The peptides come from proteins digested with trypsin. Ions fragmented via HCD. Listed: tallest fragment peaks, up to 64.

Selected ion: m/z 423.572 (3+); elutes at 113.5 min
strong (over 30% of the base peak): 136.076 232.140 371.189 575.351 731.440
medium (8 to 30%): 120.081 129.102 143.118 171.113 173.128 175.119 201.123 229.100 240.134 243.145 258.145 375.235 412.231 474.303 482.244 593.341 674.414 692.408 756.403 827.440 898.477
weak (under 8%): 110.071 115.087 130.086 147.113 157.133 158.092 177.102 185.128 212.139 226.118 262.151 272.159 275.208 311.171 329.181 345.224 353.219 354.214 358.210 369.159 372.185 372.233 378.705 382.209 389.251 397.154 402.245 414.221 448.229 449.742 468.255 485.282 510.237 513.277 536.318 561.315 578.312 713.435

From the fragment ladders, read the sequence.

The uncharged mass of the precursor at m/z 423.572 (3+) is 1267.694 Da.

y series read C-terminus first; origin at water plus a proton (19.018):
y1 147.113: +128.095 = K
y2 275.208: +128.095 = K
y3 389.251: +114.043 = N
y4 536.318: +147.067 = F
y5 593.341: +57.023 = G
y6 756.403: +163.062 = Y
y7 827.440: +71.037 = A
y8 898.477: +71.037 = A
The last y ion falls 370.22 short of MH+, which corresponds to an unassigned stretch

b ions: N-terminus first, starting mass one proton (1.007):
b2 171.113: +170.106 = a gap that may be A + V, or G + L/I (this step gives no order)
b3 258.145: +87.032 = S

From b 258.145, y 898.477 and the neutral mass: 113.09 = L/I

Result: {170.106}SLAAYGFNKK, incomplete where a mass is shown. Leu and Ile weigh the same, so both are written L.

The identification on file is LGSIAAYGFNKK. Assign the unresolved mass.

LG weighs 170.106, for the gap of 170.106.
Calculated mass 1267.692 Da; observed 1267.694 Da.

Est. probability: 99%
Fragment annotation: 120.081 [imm(F)] | 129.102 [y1-H2O] | 130.086 [y1-NH3] | 136.076 [imm(Y)] | 143.118 [a2] | 147.113 [y1] | 171.113 [b2] | 240.134 [b3-H2O] | 258.145 [b3] | 272.159 [internal-SIA] | 275.208 [y2] | 329.181 [internal-GSIA] | 353.219 [b4-H2O] | 378.705 [y6++] | 389.251 [y3] | 414.221 [y7++] | 449.742 [y8++] | 536.318 [y4] | 578.312 [y11++] | 593.341 [y5] | 756.403 [y6] | 827.440 [y7] | 898.477 [y8]